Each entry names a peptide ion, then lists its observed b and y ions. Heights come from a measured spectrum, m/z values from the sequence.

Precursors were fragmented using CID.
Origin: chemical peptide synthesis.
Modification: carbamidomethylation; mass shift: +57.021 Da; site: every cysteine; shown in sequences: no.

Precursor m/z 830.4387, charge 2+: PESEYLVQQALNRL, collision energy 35
picco 288.203: 69 = y2 | picco 314.135: 74 = b3 | picco 402.246: 295 = y3 | picco 421.746: 2 = y7 2+
picco 443.177: 128 = b4 | picco 471.280: 1 = y8 2+ | picco 515.330: 330 = y4 | picco 586.367: 455 = y5
picco 606.241: 160 = b5 | picco 609.354: 7 = y10 2+ | picco 714.426: 520 = y6 | picco 717.391: 37 = y12 2+
picco 719.325: 363 = b6 | picco 764.891: 988 = b13 2+ | picco 781.912: 7 = y13 2+ | picco 818.393: 207 = b7
picco 842.484: 999 = y7 | picco 941.553: 815 = y8 | picco 946.452: 221 = b8 | picco 1054.637: 502 = y9
picco 1074.510: 194 = b9 | picco 1145.547: 224 = b10 | picco 1217.700: 284 = y10 | picco 1258.631: 244 = b11
picco 1346.743: 56 = y11 | picco 1372.674: 87 = b12 | picco 1433.775: 218 = y12 | picco 1528.775: 1 = b13
picco 1562.817: 14 = y13

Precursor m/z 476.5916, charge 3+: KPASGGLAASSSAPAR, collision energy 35
picco 172.108: 30 = y3 2+ | picco 175.119: 43 = y1 | picco 207.627: 7 = y4 2+ | picco 221.126: 1 = b5 2+
picco 226.155: 11 = b2 | picco 246.156: 14 = y2 | picco 249.637: 1 = b6 2+ | picco 251.143: 26 = y5 2+
picco 294.659: 108 = y6 2+ | picco 297.192: 22 = b3 | picco 306.179: 12 = b7 2+ | picco 338.175: 181 = y7 2+
picco 341.698: 112 = b8 2+ | picco 343.209: 999 = y3 | picco 373.693: 36 = y8 2+ | picco 377.216: 397 = b9 2+
picco 384.224: 24 = b4 | picco 409.212: 32 = y9 2+ | picco 414.246: 786 = y4 | picco 420.732: 539 = b10 2+
picco 441.246: 17 = b5 | picco 464.248: 167 = b11 2+ | picco 498.267: 11 = b6 | picco 501.278: 977 = y5
picco 507.764: 644 = b12 2+ | picco 522.775: 5 = y12 2+ | picco 543.283: 560 = b13 2+ | picco 566.291: 2 = y13 2+
picco 588.310: 446 = y6 | picco 591.809: 13 = b14 2+ | picco 601.810: 5 = y14 2+ | picco 611.351: 137 = b7
picco 627.328: 39 = b15 2+ | picco 650.336: 36 = y15 2+ | picco 675.342: 294 = y7 | picco 682.388: 296 = b8
picco 746.379: 46 = y8 | picco 753.425: 289 = b9 | picco 817.416: 4 = y9 | picco 840.457: 93 = b10
picco 927.489: 15 = b11 | picco 1014.521: 3 = b12 | picco 1085.559: 9 = b13

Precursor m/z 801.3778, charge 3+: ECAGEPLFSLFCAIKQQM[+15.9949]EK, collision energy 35
picco 276.128: 1 = y4 2+ | picco 276.155: 1 = y2 | picco 290.081: 7 = b2 | picco 340.158: 1 = y5 2+
picco 361.118: 2 = b3 | picco 418.139: 1 = b4 | picco 423.191: 1 = y3 | picco 460.747: 1 = y7 2+
picco 547.182: 10 = b5 | picco 576.281: 1 = y9 2+ | picco 644.234: 2 = b6 | picco 649.815: 5 = y10 2+
picco 679.308: 2 = y5 | picco 706.357: 7 = y11 2+ | picco 749.873: 25 = y12 2+ | picco 757.319: 4 = b7
picco 807.403: 1 = y6 | picco 823.407: 40 = y13 2+ | picco 862.413: 3 = b15 2+ | picco 879.950: 12 = y14 2+
picco 904.387: 2 = b8 | picco 920.487: 3 = y7 | picco 926.442: 1 = b16 2+ | picco 928.476: 999 = y15 2+
picco 990.471: 3 = b17 2+ | picco 991.524: 2 = y8 | picco 992.997: 54 = y16 2+ | picco 1021.508: 180 = y17 2+
picco 1063.989: 1 = b18 2+ | picco 1128.510: 1 = b19 2+ | picco 1137.042: 2 = y19 2+ | picco 1151.555: 1 = y9

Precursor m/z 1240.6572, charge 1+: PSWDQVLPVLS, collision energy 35
picco 371.171: 14 = b3 | picco 415.255: 26 = y4 | picco 486.198: 252 = b4 | picco 528.339: 62 = y5
picco 614.257: 131 = b5 | picco 627.408: 5 = y6 | picco 713.325: 350 = b6 | picco 755.466: 19 = y7
picco 826.409: 999 = b7 | picco 870.493: 7 = y8 | picco 923.462: 84 = b8 | picco 1022.531: 455 = b9
picco 1056.572: 10 = y9 | picco 1135.615: 929 = b10 | picco 1143.604: 7 = y10

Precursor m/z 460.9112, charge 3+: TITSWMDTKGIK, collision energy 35
picco 147.113: 5 = y1 | picco 159.113: 1 = y3 2+ | picco 215.139: 64 = b2 | picco 223.160: 1 = y4 2+
picco 260.197: 4 = y2 | picco 273.684: 27 = y5 2+ | picco 316.187: 6 = b3 | picco 317.218: 3 = y3
picco 331.198: 3 = y6 2+ | picco 396.718: 7 = y7 2+ | picco 403.219: 4 = b4 | picco 445.313: 10 = y4
picco 489.758: 13 = y8 2+ | picco 546.361: 3 = y5 | picco 583.797: 999 = y10 2+ | picco 617.810: 4 = b11 2+
picco 640.339: 14 = y11 2+ | picco 661.388: 4 = y6 | picco 720.339: 3 = b6 | picco 792.428: 4 = y7
picco 835.365: 1 = b7 | picco 978.508: 1 = y8 | picco 1121.530: 1 = b10

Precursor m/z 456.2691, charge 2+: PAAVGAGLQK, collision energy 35
picco 147.113: 22 = y1 | picco 169.097: 316 = b2 | picco 240.134: 400 = b3 | picco 258.661: 1 = y5 2+
picco 275.171: 20 = y2 | picco 336.706: 6 = y7 2+ | picco 339.203: 318 = b4 | picco 372.224: 11 = y8 2+
picco 388.255: 7 = y3 | picco 396.224: 44 = b5 | picco 407.743: 5 = y9 2+ | picco 445.277: 114 = y4
picco 467.261: 38 = b6 | picco 516.314: 100 = y5 | picco 524.283: 18 = b7 | picco 573.336: 999 = y6
picco 637.367: 37 = b8 | picco 672.404: 403 = y7 | picco 743.441: 934 = y8 | picco 765.425: 83 = b9
picco 814.478: 243 = y9

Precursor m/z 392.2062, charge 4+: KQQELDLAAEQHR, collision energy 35
picco 129.084: 71 = b2 2+ | picco 175.119: 56 = y1 | picco 190.431: 7 = y4 3+ | picco 193.113: 9 = b3 2+
picco 214.110: 9 = y5 3+ | picco 220.622: 5 = y3 2+ | picco 237.789: 7 = y6 3+ | picco 257.635: 70 = b4 2+
picco 275.484: 113 = y7 3+ | picco 285.143: 45 = y4 2+ | picco 312.178: 13 = y2 | picco 313.826: 283 = y8 3+
picco 314.177: 283 = b5 2+ | picco 320.662: 186 = y5 2+ | picco 351.521: 83 = y9 3+ | picco 356.180: 444 = y6 2+
picco 371.690: 164 = b6 2+ | picco 385.219: 72 = b3 | picco 412.722: 424 = y7 2+ | picco 428.232: 140 = b7 2+
picco 437.221: 54 = y11 3+ | picco 463.751: 73 = b8 2+ | picco 470.236: 999 = y8 2+ | picco 499.269: 31 = b9 2+
picco 514.262: 301 = b4 | picco 526.778: 141 = y9 2+ | picco 569.279: 12 = y4 | picco 591.299: 23 = y10 2+
picco 627.346: 42 = b5 | picco 640.316: 12 = y5 | picco 655.328: 6 = y11 2+ | picco 711.353: 5 = y6
picco 719.358: 1 = y12 2+ | picco 742.373: 45 = b6 | picco 824.437: 1 = y7 | picco 855.457: 2 = b7

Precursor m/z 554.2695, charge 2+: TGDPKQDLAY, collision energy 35
picco 159.076: 10 = b2 | picco 182.081: 344 = y1 | picco 250.129: 1 = b5 2+ | picco 253.118: 262 = y2
picco 274.103: 233 = b3 | picco 314.158: 1 = b6 2+ | picco 366.202: 13 = y3 | picco 369.195: 4 = y6 2+
picco 371.156: 30 = b4 | picco 417.721: 69 = y7 2+ | picco 428.214: 223 = b8 2+ | picco 463.733: 999 = b9 2+
picco 475.235: 61 = y8 2+ | picco 481.229: 13 = y4 | picco 499.251: 16 = b5 | picco 503.746: 14 = y9 2+
picco 609.288: 16 = y5 | picco 627.310: 26 = b6 | picco 737.383: 12 = y6 | picco 742.337: 55 = b7
picco 834.436: 313 = y7 | picco 855.421: 533 = b8 | picco 926.458: 951 = b9 | picco 949.463: 41 = y8
picco 1006.484: 4 = y9

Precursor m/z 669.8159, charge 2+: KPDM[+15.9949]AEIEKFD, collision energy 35
picco 226.155: 64 = b2 | picco 280.131: 1 = b5 2+ | picco 281.113: 132 = y2 | picco 326.171: 1 = y5 2+
picco 341.182: 78 = b3 | picco 390.692: 1 = y6 2+ | picco 409.208: 127 = y3 | picco 426.211: 3 = y7 2+
picco 488.217: 14 = b4 | picco 499.729: 16 = y8 2+ | picco 529.763: 83 = b9 2+ | picco 538.251: 79 = y4
picco 557.242: 21 = y9 2+ | picco 559.254: 22 = b5 | picco 603.297: 999 = b10 2+ | picco 605.768: 116 = y10 2+
picco 651.335: 88 = y5 | picco 688.297: 75 = b6 | picco 780.377: 19 = y6 | picco 801.381: 230 = b7
picco 851.415: 25 = y7 | picco 930.424: 577 = b8 | picco 998.450: 140 = y8 | picco 1058.519: 303 = b9
picco 1113.477: 113 = y9 | picco 1205.587: 1 = b10 | picco 1210.530: 56 = y10